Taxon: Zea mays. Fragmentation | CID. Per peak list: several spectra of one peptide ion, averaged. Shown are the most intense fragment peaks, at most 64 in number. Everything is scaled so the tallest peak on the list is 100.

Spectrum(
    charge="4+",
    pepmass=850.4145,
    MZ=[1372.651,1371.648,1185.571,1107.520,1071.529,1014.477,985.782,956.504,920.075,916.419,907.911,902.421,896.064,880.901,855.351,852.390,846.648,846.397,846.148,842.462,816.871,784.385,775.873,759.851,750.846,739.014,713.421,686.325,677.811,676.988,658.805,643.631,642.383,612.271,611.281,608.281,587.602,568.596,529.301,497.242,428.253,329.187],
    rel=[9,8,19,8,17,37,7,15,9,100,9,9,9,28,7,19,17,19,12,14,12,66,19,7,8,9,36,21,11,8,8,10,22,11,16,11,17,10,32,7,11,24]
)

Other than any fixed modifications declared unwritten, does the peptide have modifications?
None to report.

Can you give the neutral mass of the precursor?
3397.629 Da, calculated as (m/z − 1.00728) × 4.

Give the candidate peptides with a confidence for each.
FRPSSSHDTTVTTTNAGAPVWNDNEALTVGPR 99%

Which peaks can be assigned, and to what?
329.187 y3+, 428.253 y4+, 529.301 y5+, 642.383 y6+, 713.421 y7+, 842.462 y8+, 956.504 y9+, 1071.529 y10+, 1185.571 y11+, 1371.648 y12+, 686.325 y12++, 784.385 y14++, 608.281 b11++, 658.805 b12++, 759.851 b14++, 816.871 b15++, 852.390 b16++, 568.596 b16+++, 880.901 b17++, 587.602 b17+++, 916.419 b18++, 611.281 b18+++, 643.631 b19+++, 1014.477 b20++, 1107.520 b21++, 896.064 b25+++, 677.811 y12-NH3++, 775.873 y14-NH3++, 750.846 b14-H2O++, 907.911 b18-NH3++, 846.148 parent-NH3++++, 497.242 internal PVWN, 612.271 internal PVWND, 846.397 parent-NH3++++ M+1, 846.648 parent-NH3++++ M+2, 1372.651 y12+ M+1

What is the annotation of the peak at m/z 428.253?
You are looking at y4+ at m/z 428.253, which corresponds to the last 4 residues (VGPR), charge 1+.

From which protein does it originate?
Catalase isozyme 3 (CAT3, P18123), residues 8 to 39.